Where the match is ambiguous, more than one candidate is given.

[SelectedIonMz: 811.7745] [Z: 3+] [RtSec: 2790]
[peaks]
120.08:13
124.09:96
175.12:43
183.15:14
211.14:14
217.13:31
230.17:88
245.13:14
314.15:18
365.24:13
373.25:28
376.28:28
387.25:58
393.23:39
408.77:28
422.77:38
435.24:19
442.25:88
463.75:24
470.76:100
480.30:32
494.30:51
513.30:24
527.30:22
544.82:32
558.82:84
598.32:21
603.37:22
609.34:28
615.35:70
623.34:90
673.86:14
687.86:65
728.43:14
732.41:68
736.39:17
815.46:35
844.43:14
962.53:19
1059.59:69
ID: (tmt)-K(tmt)GEAE(me)EEEPFSLPLTER
Confidence: good
Mods: a TMT 6/10/11-plex tag on the N-terminus, a TMT 6/10/11-plex tag on K1 and methylation on E5
Chemical formula: C102[13C]8H175N23[15N]2O36
Monoisotopic mass: 2432.2841 Da
Precursor mass error: +7.2 ppm
Explained intensity: 54%
Source protein: Titin (Ttn, A2ASS6)
Protein positions: 16526-16542
Observed mass: 2432.302 Da
Order taken from the database: K1-E3, P13-E16
Ions assigned:
120.08	immonium F
175.12	y1
183.15	internal-LP-CO
211.14	internal-LP
217.13	internal-PF-CO
230.17	intact tag
245.13	internal-PF
387.25	b3²⁺
422.77	b4²⁺
494.30	b5²⁺
558.82	b6²⁺
598.32	y5-NH3
615.35	y5
623.34	b7²⁺
687.86	b8²⁺
728.43	y6
736.39	b9²⁺
815.46	y7
844.43	b11-H2O²⁺
962.53	y8
1059.59	y9

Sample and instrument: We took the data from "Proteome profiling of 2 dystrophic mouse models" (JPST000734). The biological material was derived from Mus musculus. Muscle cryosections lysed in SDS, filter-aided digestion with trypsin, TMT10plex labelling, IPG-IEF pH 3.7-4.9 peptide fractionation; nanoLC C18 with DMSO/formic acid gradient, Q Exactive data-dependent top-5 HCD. Conditions of this sample: strain: C57BL/6 background; material: tibialis anterior muscle; health: mixed: healthy and Duchenne muscular dystrophy models; time: 80 weeks of age; multiplexed genotypes: wild type, mdx, mdx52 (3 mice each); fraction: IEF fraction 43. Digestion was done with trypsin. Instrument and fragmentation method: Q Exactive, HCD.